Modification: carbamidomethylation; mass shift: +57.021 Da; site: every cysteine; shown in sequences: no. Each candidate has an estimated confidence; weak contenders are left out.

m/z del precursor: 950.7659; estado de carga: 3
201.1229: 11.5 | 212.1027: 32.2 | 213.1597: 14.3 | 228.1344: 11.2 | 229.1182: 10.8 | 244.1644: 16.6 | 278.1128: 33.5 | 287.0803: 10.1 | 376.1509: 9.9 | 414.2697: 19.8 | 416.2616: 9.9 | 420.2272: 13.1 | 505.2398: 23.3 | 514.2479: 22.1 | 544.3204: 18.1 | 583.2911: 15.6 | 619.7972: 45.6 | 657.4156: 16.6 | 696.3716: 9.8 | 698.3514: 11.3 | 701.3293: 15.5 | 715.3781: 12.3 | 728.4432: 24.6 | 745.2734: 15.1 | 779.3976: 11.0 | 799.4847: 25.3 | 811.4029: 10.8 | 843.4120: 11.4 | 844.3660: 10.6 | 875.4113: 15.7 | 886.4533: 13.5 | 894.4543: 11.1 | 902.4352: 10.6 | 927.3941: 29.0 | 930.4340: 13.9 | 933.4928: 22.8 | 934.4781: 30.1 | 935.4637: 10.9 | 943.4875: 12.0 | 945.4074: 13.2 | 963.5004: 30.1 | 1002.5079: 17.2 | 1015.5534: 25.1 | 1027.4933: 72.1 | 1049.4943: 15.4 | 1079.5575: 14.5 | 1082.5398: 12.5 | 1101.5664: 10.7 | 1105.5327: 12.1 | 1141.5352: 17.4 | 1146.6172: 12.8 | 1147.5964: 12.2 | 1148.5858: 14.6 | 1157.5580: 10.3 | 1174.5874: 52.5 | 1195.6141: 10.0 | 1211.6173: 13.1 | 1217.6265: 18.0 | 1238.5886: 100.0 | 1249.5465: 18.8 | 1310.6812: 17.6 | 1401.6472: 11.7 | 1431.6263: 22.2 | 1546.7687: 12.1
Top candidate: YNLNPICGSDDVTYPNPSM[Oxidation]LYCIK, high, 99%
Molecular formula: C124H188N30O41S3; Monoisotopic mass: 2849.2710 Da; Intensity explained: 45%; Backbone bonds with an ion: 13 of 23; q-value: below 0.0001; Precursor neutral mass: 2849.276 Da; Residues the ladder does not order: Y1-N2, L3-N4, P5-I6, G8-T13, C22-K24
Identified fragments:
201.1229: 11.5 ? | 212.1027: 32.2 ? | 213.1597: 14.3 ? | 228.1344: 11.2 ? | 229.1182: 10.8 ? | 244.1644: 16.6 ? | 278.1128: 33.5 b2 | 287.0803: 10.1 ? | 376.1509: 9.9 ? | 414.2697: 19.8 ? | 416.2616: 9.9 ? | 420.2272: 13.1 y3 | 505.2398: 23.3 b4 | 514.2479: 22.1 y8++ | 544.3204: 18.1 ? | 583.2911: 15.6 y4 | 619.7972: 45.6 y10++ | 657.4156: 16.6 ? | 696.3716: 9.8 y5 | 698.3514: 11.3 b6-NH3 | 701.3293: 15.5 y11++ | 715.3781: 12.3 b6 | 728.4432: 24.6 ? | 745.2734: 15.1 ? | 779.3976: 11.0 ? | 799.4847: 25.3 ? | 811.4029: 10.8 ? | 843.4120: 11.4 y6 | 844.3660: 10.6 ? | 875.4113: 15.7 b7 | 886.4533: 13.5 ? | 894.4543: 11.1 ? | 902.4352: 10.6 ? | 927.3941: 29.0 ? | 930.4340: 13.9 y7 | 933.4928: 22.8 ? | 934.4781: 30.1 ? | 935.4637: 10.9 ? | 943.4875: 12.0 ? | 945.4074: 13.2 ? | 963.5004: 30.1 y8-CH4SO | 1002.5079: 17.2 ? | 1015.5534: 25.1 ? | 1027.4933: 72.1 y8 | 1049.4943: 15.4 ? | 1079.5575: 14.5 ? | 1082.5398: 12.5 ? | 1101.5664: 10.7 ? | 1105.5327: 12.1 ? | 1141.5352: 17.4 y9 | 1146.6172: 12.8 ? | 1147.5964: 12.2 ? | 1148.5858: 14.6 ? | 1157.5580: 10.3 ? | 1174.5874: 52.5 y10-CH4SO | 1195.6141: 10.0 ? | 1211.6173: 13.1 ? | 1217.6265: 18.0 ? | 1238.5886: 100.0 y10 | 1249.5465: 18.8 ? | 1310.6812: 17.6 ? | 1401.6472: 11.7 y11 | 1431.6263: 22.2 b13-H2O | 1546.7687: 12.1 ?

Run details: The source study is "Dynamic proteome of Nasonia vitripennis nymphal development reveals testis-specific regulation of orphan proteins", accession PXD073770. Sampled organism(s): Nasonia vitripennis. Peptides were generated by digestion with trypsin. Instrument: Q Exactive HF.